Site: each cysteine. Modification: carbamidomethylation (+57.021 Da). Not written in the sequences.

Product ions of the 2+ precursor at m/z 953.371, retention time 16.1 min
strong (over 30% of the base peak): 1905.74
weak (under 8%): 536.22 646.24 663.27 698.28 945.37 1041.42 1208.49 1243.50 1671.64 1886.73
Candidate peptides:
1) YANQDASDEDVYEACR	very likely, 90%
PTMs: only the fixed ones | Chemical formula: C77H112N22O33S | Theoretical neutral mass: 1904.7483 Da | Intensity explained: 94% | Bond coverage: 4 of 15 | Protein: Heavy metal tolerance protein (PDIGIT_LOCUS8000, A0A9W4XRK0) | Protein positions: 757-772 | Measured neutral mass: 1904.727 Da | Order taken from the database: Y1-A2, N3-A6, S7-D8, E9-V11, Y12-R16
Peak identities: b6-NH3 at 646.24, b6 at 663.27, y5 at 698.28, y8 at 1041.42, b11 at 1208.49, y10 at 1243.50, y14 at 1671.64, parent at 1905.74

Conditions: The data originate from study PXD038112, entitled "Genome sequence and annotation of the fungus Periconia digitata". The sample was obtained from Periconia digitata. Conditions of this sample: strain: Y3 (CNCM I-4278); material: mycelium. Digestion: trypsin. Spectra were acquired on timsTOF Pro.